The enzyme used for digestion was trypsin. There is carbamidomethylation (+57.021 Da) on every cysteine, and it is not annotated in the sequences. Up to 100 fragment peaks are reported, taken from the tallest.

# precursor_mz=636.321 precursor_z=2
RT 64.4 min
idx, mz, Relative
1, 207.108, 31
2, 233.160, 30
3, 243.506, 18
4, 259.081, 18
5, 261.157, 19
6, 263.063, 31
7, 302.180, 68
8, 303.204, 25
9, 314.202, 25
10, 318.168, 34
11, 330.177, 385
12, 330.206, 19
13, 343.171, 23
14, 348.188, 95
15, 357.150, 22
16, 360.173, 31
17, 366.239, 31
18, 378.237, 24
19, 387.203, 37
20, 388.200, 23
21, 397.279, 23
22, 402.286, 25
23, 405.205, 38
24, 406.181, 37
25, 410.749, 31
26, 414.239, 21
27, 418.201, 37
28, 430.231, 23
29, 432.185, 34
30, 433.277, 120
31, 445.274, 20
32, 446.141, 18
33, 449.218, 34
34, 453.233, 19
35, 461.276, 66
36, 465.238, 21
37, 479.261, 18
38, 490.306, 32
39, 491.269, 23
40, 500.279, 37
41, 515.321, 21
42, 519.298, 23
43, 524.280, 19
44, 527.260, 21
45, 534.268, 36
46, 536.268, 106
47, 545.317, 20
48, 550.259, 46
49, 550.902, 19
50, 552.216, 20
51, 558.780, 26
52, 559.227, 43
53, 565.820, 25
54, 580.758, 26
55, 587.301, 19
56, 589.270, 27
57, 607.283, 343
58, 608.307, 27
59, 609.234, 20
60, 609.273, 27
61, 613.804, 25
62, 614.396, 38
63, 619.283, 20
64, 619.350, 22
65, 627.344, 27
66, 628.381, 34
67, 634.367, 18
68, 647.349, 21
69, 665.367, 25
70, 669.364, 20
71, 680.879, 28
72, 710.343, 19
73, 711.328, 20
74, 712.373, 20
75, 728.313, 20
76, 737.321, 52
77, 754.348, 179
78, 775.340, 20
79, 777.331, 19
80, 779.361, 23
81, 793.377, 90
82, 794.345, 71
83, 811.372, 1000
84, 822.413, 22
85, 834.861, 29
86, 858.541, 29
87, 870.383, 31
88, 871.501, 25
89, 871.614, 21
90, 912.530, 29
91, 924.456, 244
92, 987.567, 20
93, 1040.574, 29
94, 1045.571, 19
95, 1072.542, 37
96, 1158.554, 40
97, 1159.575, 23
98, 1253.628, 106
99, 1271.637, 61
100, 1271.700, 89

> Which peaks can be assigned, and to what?
449.218: y4+ | 550.259: y5+ +T | 607.283: y6+ +G | 754.348: y7+ +F | 811.372: y8+ +G | 924.456: y9+ +L | 536.268: y10++ +F | 1158.554: y11+ +S | 348.188: b3+ +LSF | 461.276: b4+ +L | 665.367: b6+ +GF | 432.185: y4-NH3+ | 589.270: y6-H2O+ | 737.321: y7-NH3+ | 793.377: y8-H2O+ | 794.345: y8-NH3+ | 527.260: y10-H2O++ | 330.177: b3-H2O+ | 500.279: b5-H2O+ | 647.349: b6-H2O+ | 433.277: a4+ | 1271.637: precursor+ | 261.157: internal-FL

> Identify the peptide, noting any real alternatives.
LSFLGFGTMNGK 99%

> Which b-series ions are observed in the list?
b3, b4 and b6.

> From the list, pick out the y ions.
y4, y5, y6, y7, y8, y9, y10 and y11.